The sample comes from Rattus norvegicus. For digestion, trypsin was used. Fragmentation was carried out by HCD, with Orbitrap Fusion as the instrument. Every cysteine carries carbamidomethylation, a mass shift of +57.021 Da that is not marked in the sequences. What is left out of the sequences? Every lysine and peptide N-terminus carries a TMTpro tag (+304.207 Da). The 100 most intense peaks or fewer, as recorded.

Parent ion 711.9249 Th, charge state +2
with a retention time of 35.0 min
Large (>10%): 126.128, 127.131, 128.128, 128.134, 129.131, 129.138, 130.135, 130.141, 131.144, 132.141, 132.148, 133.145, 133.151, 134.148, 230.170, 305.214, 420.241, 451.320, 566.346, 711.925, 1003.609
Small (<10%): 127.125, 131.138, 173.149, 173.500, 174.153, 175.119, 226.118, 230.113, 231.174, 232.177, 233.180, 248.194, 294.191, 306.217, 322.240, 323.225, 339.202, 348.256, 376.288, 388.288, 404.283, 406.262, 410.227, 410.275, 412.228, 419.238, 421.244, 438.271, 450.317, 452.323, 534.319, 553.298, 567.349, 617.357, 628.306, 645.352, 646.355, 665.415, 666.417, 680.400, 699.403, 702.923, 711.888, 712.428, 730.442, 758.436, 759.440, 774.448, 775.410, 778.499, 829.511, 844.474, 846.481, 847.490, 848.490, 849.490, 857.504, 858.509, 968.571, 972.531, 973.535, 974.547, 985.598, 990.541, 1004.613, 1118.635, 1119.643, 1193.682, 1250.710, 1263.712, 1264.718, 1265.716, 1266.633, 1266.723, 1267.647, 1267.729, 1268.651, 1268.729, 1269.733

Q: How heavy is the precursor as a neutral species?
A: That works out to 1421.835 Da: (m/z − 1.00728) × 2.

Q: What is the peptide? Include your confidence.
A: DPQLVDK 0.99

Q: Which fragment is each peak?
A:
451.32: y1
566.35: y2
665.42: y3
778.50: y4
1003.61: y6
420.24: b1
645.35: b3
758.44: b4
857.50: b5
972.53: b6
985.60: y6-H2O
617.36: a3
730.44: a4
829.51: a5
702.92: precursor-H2O^2
711.93: precursor^2
226.12: internal-PQ
339.20: internal-PQL
438.27: internal-PQLV
553.30: internal-PQLVD
305.21: tag ion
126.13: reporter ion
127.13: reporter ion
127.13: reporter ion
128.13: reporter ion
128.13: reporter ion
129.13: reporter ion
129.14: reporter ion
130.14: reporter ion
130.14: reporter ion
131.14: reporter ion
131.14: reporter ion
132.14: reporter ion
132.15: reporter ion
133.15: reporter ion
133.15: reporter ion
134.15: reporter ion
306.22: tag ion iso1
421.24: b1 iso1
452.32: y1 iso1
567.35: y2 iso1
646.36: b3 iso1
666.42: y3 iso1
712.43: precursor^2 iso1
759.44: b4 iso1
858.51: b5 iso1
973.54: b6 iso1
974.55: b6 iso2
1004.61: y6 iso1

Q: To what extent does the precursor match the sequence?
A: The calculated value is m/z 711.9260, and the resulting error is -1.6 ppm.